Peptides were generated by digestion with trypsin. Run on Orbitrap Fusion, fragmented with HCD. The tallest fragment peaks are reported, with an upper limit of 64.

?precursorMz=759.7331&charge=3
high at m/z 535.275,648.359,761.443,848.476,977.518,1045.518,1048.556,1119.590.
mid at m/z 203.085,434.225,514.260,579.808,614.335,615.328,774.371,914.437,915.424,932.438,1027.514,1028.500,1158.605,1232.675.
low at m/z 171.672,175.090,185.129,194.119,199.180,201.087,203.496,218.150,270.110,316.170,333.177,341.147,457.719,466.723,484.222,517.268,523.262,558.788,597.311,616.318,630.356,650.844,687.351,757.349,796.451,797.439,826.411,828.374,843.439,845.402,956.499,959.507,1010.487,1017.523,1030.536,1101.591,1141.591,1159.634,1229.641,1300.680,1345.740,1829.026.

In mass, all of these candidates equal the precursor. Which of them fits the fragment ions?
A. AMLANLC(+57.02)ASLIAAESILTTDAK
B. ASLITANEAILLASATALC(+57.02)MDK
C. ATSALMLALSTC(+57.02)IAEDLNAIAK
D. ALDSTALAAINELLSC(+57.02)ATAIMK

It's A: AMLANLC(+57.02)ASLIAAESILTTDAK. Matched b and y fragment ions: 21 for A, 0 for B, 2 for C and 1 for D.

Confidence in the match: 99%
Labelled peaks:
  175.090 a(2)+
  185.129 int(LA)
  201.087 int(AE)
  203.085 b(2)+
  218.150 y(2)+
  316.170 b(3)+
  333.177 y(3)+
  434.225 y(4)+
  484.222 b(5)-NH3+
  517.268 y(5)-H2O+
  535.275 y(5)+
  597.311 b(6)-NH3+
  614.335 b(6)+
  648.359 y(6)+
  761.443 y(7)+
  774.371 b(7)+
  828.374 b(8)-NH3+
  845.402 b(8)+
  848.476 y(8)+
  932.438 b(9)+
  959.507 y(9)-H2O+
  977.518 y(9)+
  1017.523 a(10)+
  1027.514 b(10)-H2O+
  1028.500 b(10)-NH3+
  1030.536 y(10)-H2O+
  1045.518 b(10)+
  1048.556 y(10)+
  1101.591 y(11)-H2O+
  1119.590 y(11)+
  1158.605 b(11)+
  1229.641 b(12)+
  1232.675 y(12)+
  1300.680 b(13)+